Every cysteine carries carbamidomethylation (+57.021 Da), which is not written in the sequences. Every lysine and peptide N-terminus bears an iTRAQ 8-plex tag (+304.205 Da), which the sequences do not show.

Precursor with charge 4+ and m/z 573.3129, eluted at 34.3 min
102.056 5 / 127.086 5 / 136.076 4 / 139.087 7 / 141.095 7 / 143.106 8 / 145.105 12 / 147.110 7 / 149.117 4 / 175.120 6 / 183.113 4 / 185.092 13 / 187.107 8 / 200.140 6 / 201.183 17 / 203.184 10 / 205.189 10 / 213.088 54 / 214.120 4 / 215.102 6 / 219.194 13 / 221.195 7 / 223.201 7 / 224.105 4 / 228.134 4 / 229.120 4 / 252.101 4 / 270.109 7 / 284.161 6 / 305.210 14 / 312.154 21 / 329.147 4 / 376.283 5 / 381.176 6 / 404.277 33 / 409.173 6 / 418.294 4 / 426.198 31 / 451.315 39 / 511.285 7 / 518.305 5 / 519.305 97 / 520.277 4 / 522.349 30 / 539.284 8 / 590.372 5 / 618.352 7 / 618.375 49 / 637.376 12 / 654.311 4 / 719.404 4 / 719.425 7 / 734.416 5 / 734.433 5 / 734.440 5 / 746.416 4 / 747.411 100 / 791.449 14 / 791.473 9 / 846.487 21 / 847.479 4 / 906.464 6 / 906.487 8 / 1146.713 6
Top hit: VDVEVPDVNIDGPDAK
Probability correct: 99%
Chemical formula: C86[13C]14H164N24[15N]2O34
Calculated mass: 2289.2314 Da
Precursor error: -3.9 ppm
Intensity explained: 67%
Cleavages seen: 11 of 15
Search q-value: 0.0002
Taxon: Felis catus
Neutral mass: 2289.222 Da
Order not fixed by the main ion series: P6-I10
Marked peaks:
mz,ion
185.092,int. PD-CO
187.107,int. DV-CO
213.088,int. PD
215.102,int. DV
228.134,int. NI
305.210,whole tag
312.154,int. VPD
376.283,a1+
404.277,b1+
426.198,int. PDVN
451.315,y1+
519.305,b2+
522.349,y2+
590.372,a3+
618.375,b3+
637.376,y3+
734.433,y4+
747.411,b4+
791.449,y5+
846.487,b5+
906.487,y6+

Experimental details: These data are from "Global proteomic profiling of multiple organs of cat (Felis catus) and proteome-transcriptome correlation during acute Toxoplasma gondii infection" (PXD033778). Derived from Felis catus. Sample conditions: time: 7 days post-infection. Protein digestion was performed with trypsin. Which instrument? TripleTOF 5600.